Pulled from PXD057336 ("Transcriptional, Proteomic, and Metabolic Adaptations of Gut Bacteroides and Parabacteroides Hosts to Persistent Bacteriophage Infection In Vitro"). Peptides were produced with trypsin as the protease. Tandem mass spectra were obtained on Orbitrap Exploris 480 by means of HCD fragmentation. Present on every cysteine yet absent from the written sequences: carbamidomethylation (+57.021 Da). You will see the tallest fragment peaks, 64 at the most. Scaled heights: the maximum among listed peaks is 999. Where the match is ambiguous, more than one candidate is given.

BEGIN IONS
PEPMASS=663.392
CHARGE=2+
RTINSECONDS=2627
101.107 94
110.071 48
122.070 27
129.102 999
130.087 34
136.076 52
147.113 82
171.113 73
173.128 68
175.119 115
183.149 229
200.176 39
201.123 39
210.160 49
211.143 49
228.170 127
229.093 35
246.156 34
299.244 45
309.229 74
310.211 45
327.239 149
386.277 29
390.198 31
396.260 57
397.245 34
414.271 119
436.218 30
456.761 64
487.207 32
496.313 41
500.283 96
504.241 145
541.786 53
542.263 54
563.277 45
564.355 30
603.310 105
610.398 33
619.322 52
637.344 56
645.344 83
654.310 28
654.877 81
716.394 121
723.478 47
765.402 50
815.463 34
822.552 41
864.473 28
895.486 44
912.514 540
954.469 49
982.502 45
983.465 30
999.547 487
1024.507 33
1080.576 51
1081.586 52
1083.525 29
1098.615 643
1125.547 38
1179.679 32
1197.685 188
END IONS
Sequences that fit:
1. KVVSPVLVNNEK	99%
Backbone bonds with an ion: 10 of 11
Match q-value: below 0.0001
What each peak is: 147.113 y(1), 390.198 y(3), 504.241 y(4), 603.310 y(5), 716.394 y(6), 815.463 y(7), 912.514 y(8), 456.761 y(8)²⁺, 999.547 y(9), 1098.615 y(10), 1197.685 y(11), 228.170 b(2), 327.239 b(3), 414.271 b(4), 610.398 b(6), 723.478 b(7), 822.552 b(8), 1179.679 b(11), 129.102 y(1)-H2O, 130.087 y(1)-NH3, 895.486 y(8)-NH3, 1081.586 y(10)-NH3, 210.160 b(2)-H2O, 211.143 b(2)-NH3, 309.229 b(3)-H2O, 310.211 b(3)-NH3, 396.260 b(4)-H2O, 397.245 b(4)-NH3, 101.107 a(1), 200.176 a(2), 299.244 a(3), 386.277 a(4), 654.877 precursor-NH3²⁺, 229.093 NN internal
Likely interfering peptide: SLTCVQHPLDR/2 at m/z 663.33, with 175.119 y(1), 201.123 b(2), 500.283 y(4), 637.344 y(5), 765.402 y(6), 864.473 y(7), 1024.507 y(8), 1125.547 y(9)